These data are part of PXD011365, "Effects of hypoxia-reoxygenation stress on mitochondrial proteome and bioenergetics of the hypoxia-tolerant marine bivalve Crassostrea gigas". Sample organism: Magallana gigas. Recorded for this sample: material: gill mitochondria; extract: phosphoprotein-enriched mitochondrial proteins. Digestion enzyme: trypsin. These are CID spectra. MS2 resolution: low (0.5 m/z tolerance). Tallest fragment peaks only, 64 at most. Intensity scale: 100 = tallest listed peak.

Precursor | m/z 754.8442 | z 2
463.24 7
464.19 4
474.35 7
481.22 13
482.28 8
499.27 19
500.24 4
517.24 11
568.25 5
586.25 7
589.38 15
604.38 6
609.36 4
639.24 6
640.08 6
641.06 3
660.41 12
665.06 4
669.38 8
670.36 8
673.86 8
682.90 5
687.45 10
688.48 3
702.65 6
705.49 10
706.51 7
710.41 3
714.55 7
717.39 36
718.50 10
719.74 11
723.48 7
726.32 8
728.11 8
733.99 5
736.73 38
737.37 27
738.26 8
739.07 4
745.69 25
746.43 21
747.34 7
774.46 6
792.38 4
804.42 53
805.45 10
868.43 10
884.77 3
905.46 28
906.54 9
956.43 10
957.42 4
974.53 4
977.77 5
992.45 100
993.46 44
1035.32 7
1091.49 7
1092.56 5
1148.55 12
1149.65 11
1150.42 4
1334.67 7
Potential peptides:
1. GSSEGVSTSGADDLAR: 0.99
Modified residues: none; Calculated monoisotopic mass: 1507.6750 Da; Precursor mass error: -0.8 ppm; Matched intensity: 61%; Bond coverage: 12 of 15; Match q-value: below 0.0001; Protein: receptor protein-tyrosine kinase (EGFR, A0A059PB47); Organism: Magallana gigas; Observed mass: 1507.674 Da
Annotation: 474.35 (y4), 589.38 (y5 +D), 660.41 (y6 +A), 717.39 (y7 +G), 804.42 (y8 +S), 905.46 (y9 +T), 992.45 (y10 +S), 1091.49 (y11 +V), 1148.55 (y12 +G), 682.90 (y14(2+) +SE), 726.32 (y15(2+) +S), 517.24 (b6), 604.38 (b7 +S), 792.38 (b9 +TS), 1035.32 (b12 +GAD), 1334.67 (b15 +DLA), 974.53 (y10-H2O), 499.27 (b6-H2O), 586.25 (b7-H2O), 774.46 (b9-H2O), 745.69 (prec-H2O(2+)), 718.50 (y7 iso1), 805.45 (y8 iso1), 906.54 (y9 iso1), 993.46 (y10 iso1), 1092.56 (y11 iso1), 1149.65 (y12 iso1)